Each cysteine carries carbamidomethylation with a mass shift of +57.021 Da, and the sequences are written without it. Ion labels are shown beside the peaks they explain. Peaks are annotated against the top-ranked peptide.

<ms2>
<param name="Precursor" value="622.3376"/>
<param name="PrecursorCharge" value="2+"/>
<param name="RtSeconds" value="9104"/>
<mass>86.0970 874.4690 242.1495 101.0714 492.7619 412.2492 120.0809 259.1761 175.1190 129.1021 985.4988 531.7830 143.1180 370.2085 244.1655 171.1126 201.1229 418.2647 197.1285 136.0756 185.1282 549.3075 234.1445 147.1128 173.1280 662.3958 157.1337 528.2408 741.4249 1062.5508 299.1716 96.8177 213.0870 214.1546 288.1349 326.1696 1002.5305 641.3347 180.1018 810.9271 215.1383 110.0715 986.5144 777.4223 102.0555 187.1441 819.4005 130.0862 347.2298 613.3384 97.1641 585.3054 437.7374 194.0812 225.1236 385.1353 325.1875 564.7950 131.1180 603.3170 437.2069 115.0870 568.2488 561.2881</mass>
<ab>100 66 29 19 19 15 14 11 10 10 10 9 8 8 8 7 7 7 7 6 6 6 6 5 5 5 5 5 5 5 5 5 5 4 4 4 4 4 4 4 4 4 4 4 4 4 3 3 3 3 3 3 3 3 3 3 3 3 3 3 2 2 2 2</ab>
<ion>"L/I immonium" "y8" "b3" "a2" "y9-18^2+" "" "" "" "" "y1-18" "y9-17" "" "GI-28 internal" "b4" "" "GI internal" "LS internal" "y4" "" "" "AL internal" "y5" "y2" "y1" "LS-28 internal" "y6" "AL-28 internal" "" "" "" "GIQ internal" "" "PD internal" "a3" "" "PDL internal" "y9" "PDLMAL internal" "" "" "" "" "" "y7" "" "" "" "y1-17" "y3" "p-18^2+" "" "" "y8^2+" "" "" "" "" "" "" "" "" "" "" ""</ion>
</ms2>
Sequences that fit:
1. AGIQPDLMALSK 99%
Elemental formula: C54H94N14O17S
Mass error: -2.9 ppm
Matched intensity: 69%
Bond coverage: 9 of 11
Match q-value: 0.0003
Order not shown by the fragments: A1-I3

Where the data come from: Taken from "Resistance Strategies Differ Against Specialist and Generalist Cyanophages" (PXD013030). Experimental condition: organism: Synechococcus; treatment: uninfected. Digested with trypsin. Mass spectrometer: Q Exactive. Fragmentation method: HCD.